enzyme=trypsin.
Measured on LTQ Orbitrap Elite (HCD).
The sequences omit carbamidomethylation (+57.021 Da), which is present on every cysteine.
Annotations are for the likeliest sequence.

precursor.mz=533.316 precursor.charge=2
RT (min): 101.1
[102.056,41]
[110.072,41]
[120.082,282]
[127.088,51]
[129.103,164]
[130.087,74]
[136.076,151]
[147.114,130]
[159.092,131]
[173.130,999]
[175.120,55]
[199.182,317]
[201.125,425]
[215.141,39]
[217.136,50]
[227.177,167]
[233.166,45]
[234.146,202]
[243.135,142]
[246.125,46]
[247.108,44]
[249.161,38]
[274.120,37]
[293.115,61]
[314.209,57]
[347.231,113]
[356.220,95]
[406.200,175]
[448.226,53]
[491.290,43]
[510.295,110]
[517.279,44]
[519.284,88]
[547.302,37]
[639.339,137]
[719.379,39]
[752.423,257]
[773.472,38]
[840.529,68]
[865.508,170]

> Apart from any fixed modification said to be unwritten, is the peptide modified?
No.

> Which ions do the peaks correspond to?
147.11 → y1 +K
234.15 → y2 +S
347.23 → y3 +I
510.30 → y4 +Y
639.34 → y5 +E
752.42 → y6 +L
865.51 → y7 +I
201.13 → b2 +SL
314.21 → b3 +I
129.10 → y1-18
130.09 → y1-17
173.13 → a2
199.18 → int. LI-28
215.14 → int. LE-28
227.18 → int. LI
243.14 → int. LE
293.12 → int. EY
356.22 → int. ILE
406.20 → int. LEY
519.28 → int. ILEY
102.06 → E immonium
136.08 → Y immonium

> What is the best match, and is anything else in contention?
SLILEYISK, high

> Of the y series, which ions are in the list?
y1, y2, y3, y4, y5, y6 and y7.

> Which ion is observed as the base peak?
m/z 173.130 represents a2, namely the first 2 residues (SL), charge 1+, minus CO.

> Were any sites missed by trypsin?
Missed sites: 0.

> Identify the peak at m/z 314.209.
The peak at m/z 314.209 is b3: the first 3 residues (SLI), charge 1+.